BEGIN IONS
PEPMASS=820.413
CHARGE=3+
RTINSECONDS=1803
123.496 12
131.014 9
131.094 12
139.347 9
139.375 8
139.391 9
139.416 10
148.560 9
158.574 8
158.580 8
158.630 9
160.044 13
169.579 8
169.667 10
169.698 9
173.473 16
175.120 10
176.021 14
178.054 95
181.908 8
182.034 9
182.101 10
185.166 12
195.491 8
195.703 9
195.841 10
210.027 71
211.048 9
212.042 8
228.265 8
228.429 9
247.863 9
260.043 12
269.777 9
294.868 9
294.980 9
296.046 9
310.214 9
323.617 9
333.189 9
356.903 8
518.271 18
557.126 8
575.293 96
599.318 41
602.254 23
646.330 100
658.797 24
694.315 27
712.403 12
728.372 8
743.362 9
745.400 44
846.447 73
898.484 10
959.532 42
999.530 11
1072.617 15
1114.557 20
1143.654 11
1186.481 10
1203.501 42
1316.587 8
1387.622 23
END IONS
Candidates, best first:
  QVGEESLC[+57.0215]NGEIAILTVAGGQGTR, probability 99%
Modifications: carbamidomethylation on C8
Chemical formula: C101H171N31O38S
Monoisotopic mass: 2458.2122 Da
Intensity explained: 42%
Backbone bonds with an ion: 12 of 23
Protein: Putative UDP-N-acetylglucosamine pyrophosphorylase (uap1, Q1PVM4)
Residues: 100-123
Species: Kuenenia stuttgartiensis
Precursor neutral mass: 2458.217 Da
Matched peaks: y_1 = 175.120, y_3 = 333.189, y_5 = 518.271, y_6 = 575.293, y_7 = 646.330, y_8-NH3 = 728.372, b_7 = 743.362, y_8 = 745.400, y_9 = 846.447, y_10 = 959.532, y_11 = 1072.617, y_12 = 1143.654, b_11-NH3 = 1186.481, b_11 = 1203.501, b_12 = 1316.587, b_13 = 1387.622

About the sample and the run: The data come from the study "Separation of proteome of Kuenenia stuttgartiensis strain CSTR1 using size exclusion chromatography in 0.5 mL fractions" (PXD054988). Organism(s): Candidatus Kuenenia stuttgartensis. Experimental condition: run type: fraction series; strain: CSTR1; material: cell extract; extract: size exclusion fraction F18 (0.5 mL); fraction: F18. The protease here was trypsin. The instrument in this experiment was Orbitrap Fusion; ions were fragmented by HCD.